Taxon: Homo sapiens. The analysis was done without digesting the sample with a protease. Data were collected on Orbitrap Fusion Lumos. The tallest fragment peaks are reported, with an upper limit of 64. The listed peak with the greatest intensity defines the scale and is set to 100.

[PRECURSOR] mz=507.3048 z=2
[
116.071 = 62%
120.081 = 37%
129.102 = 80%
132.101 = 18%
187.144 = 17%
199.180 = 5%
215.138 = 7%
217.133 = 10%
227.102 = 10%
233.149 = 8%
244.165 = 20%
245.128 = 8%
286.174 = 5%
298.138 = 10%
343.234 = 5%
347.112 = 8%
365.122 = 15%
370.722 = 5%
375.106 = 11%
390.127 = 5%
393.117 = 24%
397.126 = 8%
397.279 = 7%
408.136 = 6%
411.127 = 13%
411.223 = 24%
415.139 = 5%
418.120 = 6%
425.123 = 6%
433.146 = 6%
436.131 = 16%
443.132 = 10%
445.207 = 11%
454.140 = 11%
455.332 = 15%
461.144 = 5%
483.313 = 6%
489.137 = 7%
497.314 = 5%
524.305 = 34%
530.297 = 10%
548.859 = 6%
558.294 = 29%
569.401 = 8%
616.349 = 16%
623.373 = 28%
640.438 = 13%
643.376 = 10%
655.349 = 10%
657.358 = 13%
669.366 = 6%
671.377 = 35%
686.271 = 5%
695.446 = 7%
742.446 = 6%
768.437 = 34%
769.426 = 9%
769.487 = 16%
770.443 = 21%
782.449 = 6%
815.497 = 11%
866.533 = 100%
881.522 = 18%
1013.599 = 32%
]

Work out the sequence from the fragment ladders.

Converting the precursor at m/z 507.3048 (2+) to neutral mass gives 1012.595 Da.

y fragments, read from the C-terminus, starting with one water and one proton (19.018):
y1 116.071: +97.053 = P
y2 244.165: +128.094 = K
y3 343.234: +99.069 = V
y5 569.401: +226.167 = possibly L/I + L/I
y6 640.438: +71.037 = A
y7 769.487: +129.049 = E
y8 866.533: +97.046 = P
Whole peptide (MH+) minus the last y ion: 147.07 = F

Series: b; read from: N-terminus; start: a proton (1.007):
b2 245.128: +244.121 = maybe F + P, or L/I + M; order not shown
b4 445.207: +200.079 = maybe A + E; order not shown
b5 558.294: +113.087 = L/I
b6 671.377: +113.083 = L/I
b7 770.443: +99.066 = V
From the last b ion to the whole peptide (MH+ - H2O): 225.15 = maybe K + P; order not shown

Result: FPEAIIVKP, 1012.596 Da (calculated). The masses do not tell L from I, so that choice is not read from the ladders.

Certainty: 99%
Peaks accounted for:
116.071 y1
120.081 F immonium
217.133 a2
244.165 y2
245.128 b2
298.138 int(PEA)
343.234 y3
397.279 int(AIIV)
411.223 int(PEAI)
445.207 b4
524.305 int(PEAII)
530.297 a5
558.294 b5
569.401 y5
623.373 int(PEAIIV)
640.438 y6
643.376 a6
671.377 b6
742.446 a7
769.487 y7
770.443 b7
866.533 y8
1013.599 p